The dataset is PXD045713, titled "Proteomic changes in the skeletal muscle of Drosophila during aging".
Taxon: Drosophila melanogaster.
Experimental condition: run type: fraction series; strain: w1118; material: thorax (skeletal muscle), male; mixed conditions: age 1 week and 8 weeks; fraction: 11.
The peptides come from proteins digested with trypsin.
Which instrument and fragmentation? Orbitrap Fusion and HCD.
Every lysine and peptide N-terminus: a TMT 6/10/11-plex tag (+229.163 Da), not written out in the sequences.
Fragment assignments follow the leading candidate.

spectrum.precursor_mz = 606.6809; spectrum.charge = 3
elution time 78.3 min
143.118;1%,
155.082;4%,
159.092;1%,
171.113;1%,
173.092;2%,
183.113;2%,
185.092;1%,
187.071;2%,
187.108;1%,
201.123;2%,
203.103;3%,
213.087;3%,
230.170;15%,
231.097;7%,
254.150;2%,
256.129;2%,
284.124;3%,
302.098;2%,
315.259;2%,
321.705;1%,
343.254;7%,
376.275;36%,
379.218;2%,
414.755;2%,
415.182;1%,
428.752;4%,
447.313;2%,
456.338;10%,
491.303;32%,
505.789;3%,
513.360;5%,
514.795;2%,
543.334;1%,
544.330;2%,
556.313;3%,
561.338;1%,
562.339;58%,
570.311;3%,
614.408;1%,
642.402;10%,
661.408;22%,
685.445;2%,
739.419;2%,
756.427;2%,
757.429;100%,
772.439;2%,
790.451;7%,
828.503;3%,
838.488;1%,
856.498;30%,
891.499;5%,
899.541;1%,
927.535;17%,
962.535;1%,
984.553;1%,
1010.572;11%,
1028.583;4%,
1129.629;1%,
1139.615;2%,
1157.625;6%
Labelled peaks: y1 376.275, y2 491.303, y3 562.339, y4 661.408, y5 790.451, y6 891.499, y7 962.535, b1 343.254, b2 456.338, b3 513.360, b4 642.402, b5 757.429, b6 856.498, b7 927.535, b8 1028.583, b9 1157.625, y3-18 544.330, y5-18 772.439, b5-18 739.419, b6-18 838.488, b8-18 1010.572, b9-18 1139.615, a1 315.259, a4 614.408, a6 828.503, a7 899.541, a9 1129.629, int LG-28 143.118, int AT-18 155.082, int LG 171.113, int AT 173.092, int GE 187.071, int TE-28 203.103, int TE-18 213.087, int TE 231.097, int GED 302.098, int LGED 415.182, intact tag 230.170
Peptide: LLGEDVATEVADK
Estimated probability: 0.99
Modified residues: only the fixed ones
Monoisotopic mass: 1817.0188 Da
Error: +1.1 ppm
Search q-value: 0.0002
Protein match: Aspartyl-tRNA synthetase, mitochondrial, isoform D (AspRS-m, M9PDL2)
Protein positions: 824-836